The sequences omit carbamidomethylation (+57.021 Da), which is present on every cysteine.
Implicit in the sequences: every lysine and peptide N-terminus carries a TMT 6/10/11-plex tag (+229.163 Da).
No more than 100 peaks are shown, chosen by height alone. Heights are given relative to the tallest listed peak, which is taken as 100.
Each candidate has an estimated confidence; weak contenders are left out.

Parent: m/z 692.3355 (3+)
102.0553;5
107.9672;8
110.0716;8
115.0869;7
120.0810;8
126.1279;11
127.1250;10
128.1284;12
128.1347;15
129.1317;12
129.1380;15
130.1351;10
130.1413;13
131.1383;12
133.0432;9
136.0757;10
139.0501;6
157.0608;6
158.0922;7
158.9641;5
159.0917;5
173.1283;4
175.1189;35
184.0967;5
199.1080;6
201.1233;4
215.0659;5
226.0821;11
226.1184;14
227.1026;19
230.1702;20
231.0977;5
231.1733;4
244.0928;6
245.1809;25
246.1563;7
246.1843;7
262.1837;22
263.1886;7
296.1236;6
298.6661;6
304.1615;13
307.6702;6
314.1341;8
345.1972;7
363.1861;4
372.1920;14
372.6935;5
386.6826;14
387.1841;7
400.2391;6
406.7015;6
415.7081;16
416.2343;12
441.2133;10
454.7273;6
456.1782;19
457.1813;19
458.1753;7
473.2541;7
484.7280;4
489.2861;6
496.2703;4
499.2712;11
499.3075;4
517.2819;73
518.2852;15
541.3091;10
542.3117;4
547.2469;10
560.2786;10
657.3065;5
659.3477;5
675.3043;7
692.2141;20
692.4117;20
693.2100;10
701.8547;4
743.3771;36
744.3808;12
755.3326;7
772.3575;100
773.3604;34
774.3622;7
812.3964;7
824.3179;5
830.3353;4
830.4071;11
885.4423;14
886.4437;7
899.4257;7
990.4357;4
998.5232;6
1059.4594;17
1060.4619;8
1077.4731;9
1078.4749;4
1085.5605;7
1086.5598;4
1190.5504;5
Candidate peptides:
1) DATPESCSLLPQNEER [0.99]
Elemental formula: C82[13C]4H140N23[15N]O33S; Theoretical neutral mass: 2073.9840 Da; Precursor mass error: +0.3 ppm; Share of listed intensity explained: 66%; Bonds covered: 13 of 15; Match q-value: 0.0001; Protein's organism: Mus musculus; Observed mass: 2073.985 Da; Residues the ladder does not order: P4-E5, N13-E14
Fragment assignments: 102.0553 = imm(E); 126.1279 = reporter ion; 127.1250 = reporter ion; 128.1284 = reporter ion; 128.1347 = reporter ion; 129.1317 = reporter ion; 129.1380 = reporter ion; 130.1351 = reporter ion; 130.1413 = reporter ion; 131.1383 = reporter ion; 133.0432 = imm(C(cam)); 158.0922 = y1-NH3; 173.1283 = int. SL-CO; 175.1189 = y1; 199.1080 = int. TP; 201.1233 = int. SL; 226.0821 = int. NE-H2O; 226.1184 = int. PQ; 227.1026 = int. PE; 230.1702 = tag ion; 231.1733 = tag ion iso1; 244.0928 = int. NE; 296.1236 = int. PES-H2O; 304.1615 = y2; 314.1341 = int. PES; 345.1972 = b1; 386.6826 = y6(2+); 387.1841 = y6(2+) iso1; 416.2343 = b2; 489.2861 = a3; 499.2712 = b3-H2O; 517.2819 = b3; 518.2852 = b3 iso1; 547.2469 = y4; 675.3043 = y5; 743.3771 = b5; 744.3808 = b5 iso1; 755.3326 = y6-NH3; 772.3575 = y6; 773.3604 = y6 iso1; 774.3622 = y6 iso2; 812.3964 = b6-H2O; 830.4071 = b6; 885.4423 = y7; 886.4437 = y7 iso1; 990.4357 = b7; 998.5232 = y8; 1059.4594 = b8-H2O; 1060.4619 = b8-H2O iso1; 1077.4731 = b8; 1078.4749 = b8 iso1; 1085.5605 = y9; 1086.5598 = y9 iso1; 1190.5504 = b9

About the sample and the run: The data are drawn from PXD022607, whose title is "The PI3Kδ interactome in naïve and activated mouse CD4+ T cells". In terms of species, the sample is from Mus musculus. Sample details: material: CD4+ T cell blasts; extract: streptavidin affinity purification; mixed: p110δ-AviTag vs control pull-down, unstimulated vs TCR-stimulated. Digestion protease: trypsin. Instrument = Q Exactive Plus; fragmentation = HCD.